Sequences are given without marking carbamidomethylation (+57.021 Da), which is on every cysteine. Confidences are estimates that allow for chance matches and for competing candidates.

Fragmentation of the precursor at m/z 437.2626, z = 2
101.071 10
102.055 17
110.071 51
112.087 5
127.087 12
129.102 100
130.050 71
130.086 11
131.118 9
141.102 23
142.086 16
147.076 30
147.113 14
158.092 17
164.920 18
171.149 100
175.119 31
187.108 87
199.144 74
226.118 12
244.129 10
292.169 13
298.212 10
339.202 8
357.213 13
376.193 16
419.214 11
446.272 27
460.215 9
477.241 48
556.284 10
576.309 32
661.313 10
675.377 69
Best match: VVVVTGGSR
How sure: 99%
Other contenders: none in contention
Modifications: none
Theoretical neutral mass: 872.5080 Da
Share of listed intensity explained: 43%
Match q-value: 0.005
Source protein: L-fucose dehydrogenase (Hsd17b14, A0A8I6GJ95)
Protein positions: 11-19
Neutral mass: 872.511 Da
Assignments:
101.071 10 ?
102.055 17 ?
110.071 51 ?
112.087 5 immonium R-NH3
127.087 12 ?
129.102 100 ?
130.050 71 ?
130.086 11 ?
131.118 9 ?
141.102 23 ?
142.086 16 ?
147.076 30 ?
147.113 14 ?
158.092 17 y1-NH3
164.920 18 ?
171.149 100 a2
175.119 31 y1
187.108 87 ?
199.144 74 b2
226.118 12 ?
244.129 10 ?
292.169 13 ?
298.212 10 b3
339.202 8 ?
357.213 13 int. VVTG
376.193 16 y4
419.214 11 ?
446.272 27 ?
460.215 9 y5-NH3
477.241 48 y5
556.284 10 ?
576.309 32 y6
661.313 10 ?
675.377 69 y7

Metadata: The sample under study is from Rattus norvegicus. Sample details: method: nanoLC-MS/MS, data-dependent acquisition, label-free. Digestion was done with trypsin.